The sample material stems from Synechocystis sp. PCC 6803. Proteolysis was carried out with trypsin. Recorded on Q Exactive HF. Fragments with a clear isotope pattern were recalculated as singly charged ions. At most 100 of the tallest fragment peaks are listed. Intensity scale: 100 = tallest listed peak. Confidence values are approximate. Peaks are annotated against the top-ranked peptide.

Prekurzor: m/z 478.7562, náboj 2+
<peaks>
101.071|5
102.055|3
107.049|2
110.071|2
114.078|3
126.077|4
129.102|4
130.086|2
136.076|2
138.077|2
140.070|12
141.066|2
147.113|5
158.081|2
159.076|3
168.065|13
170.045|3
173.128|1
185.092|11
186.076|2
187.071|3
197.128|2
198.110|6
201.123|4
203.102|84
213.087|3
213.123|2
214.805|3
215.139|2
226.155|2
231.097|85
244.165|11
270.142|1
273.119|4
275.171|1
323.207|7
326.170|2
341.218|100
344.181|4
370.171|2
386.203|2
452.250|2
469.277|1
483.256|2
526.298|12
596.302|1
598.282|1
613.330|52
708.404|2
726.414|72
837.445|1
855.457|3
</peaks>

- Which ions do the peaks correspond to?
  147.113  y1 +K
244.165  y2 +P
341.218  y3 +P
469.277  y4 +Q
526.298  y5 +G
613.330  y6 +S
726.414  y7 +L
855.457  y8 +E
231.097  b2 +TE
344.181  b3 +L
129.102  y1-H2O
130.086  y1-NH3
226.155  y2-H2O
323.207  y3-H2O
452.250  y4-NH3
596.302  y6-NH3
708.404  y7-H2O
837.445  y8-H2O
213.087  b2-H2O
326.170  b3-H2O
598.282  b6-H2O
203.102  a2
173.128  int LS-CO
201.123  int LS
273.119  int SGQ
370.171  int SGQP
386.203  int LSGQ
101.071  imm Q
102.055  imm E

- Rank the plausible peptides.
  TELSGQPPK (prob. 0.99)